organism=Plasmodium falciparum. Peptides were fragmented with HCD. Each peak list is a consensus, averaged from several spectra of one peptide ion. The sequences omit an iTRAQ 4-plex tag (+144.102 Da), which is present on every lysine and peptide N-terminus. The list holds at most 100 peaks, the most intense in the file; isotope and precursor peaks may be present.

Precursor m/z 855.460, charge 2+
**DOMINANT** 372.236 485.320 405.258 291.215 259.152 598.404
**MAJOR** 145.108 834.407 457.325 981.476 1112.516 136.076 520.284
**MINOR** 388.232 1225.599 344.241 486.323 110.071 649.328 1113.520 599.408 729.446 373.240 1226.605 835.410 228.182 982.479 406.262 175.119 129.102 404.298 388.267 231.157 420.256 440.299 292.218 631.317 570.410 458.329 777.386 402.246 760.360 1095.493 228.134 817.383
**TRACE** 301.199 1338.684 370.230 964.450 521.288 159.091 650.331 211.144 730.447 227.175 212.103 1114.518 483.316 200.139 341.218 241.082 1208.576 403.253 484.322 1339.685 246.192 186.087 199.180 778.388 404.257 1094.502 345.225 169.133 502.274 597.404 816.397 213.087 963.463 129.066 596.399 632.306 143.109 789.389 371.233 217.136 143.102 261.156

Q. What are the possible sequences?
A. NLIIMFGQEDNK
Conf.: very strong, 99%

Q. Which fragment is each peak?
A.
y1: 291.215
y2: 405.258
y3: 520.284
y4: 649.328
y5: 777.386
y6: 834.407
y7: 981.476
y8: 1112.516
y9: 1225.599
y10: 1338.684
b1: 259.152
b2: 372.236
b3: 485.320
b4: 598.404
b5: 729.446
y2-NH3: 388.232
y3-H2O: 502.274
y4-H2O: 631.317
y4-NH3: 632.306
y5-NH3: 760.360
y6-H2O: 816.397
y6-NH3: 817.383
y7-H2O: 963.463
y7-NH3: 964.450
y8-H2O: 1094.502
y8-NH3: 1095.493
y9-NH3: 1208.576
a1: 231.157
a2: 344.241
a3: 457.325
a4: 570.410
int. GQ: 186.087
int. LI-CO: 199.180
int. LI: 227.175
tag ion: 145.108
y1 13C: 292.218
b2 13C: 373.240
y2 13C: 406.262
a3 13C: 458.329
b3 13C: 486.323
y3 13C: 521.288
b4 13C: 599.408
y4 13C: 650.331
b5 13C: 730.447
y5 13C: 778.388
y6 13C: 835.410
y7 13C: 982.479
y8 13C: 1113.520
y8 13C2: 1114.518
y9 13C: 1226.605
y10 13C: 1339.685

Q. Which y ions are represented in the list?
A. y1, y2, y3, y4, y5, y6, y7, y8, y9 and y10.

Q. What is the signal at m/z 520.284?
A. Ion y3 is the peak at m/z 520.284: the last 3 residues (DNK), charge 1+.

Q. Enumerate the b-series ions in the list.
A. b1, b2, b3, b4 and b5.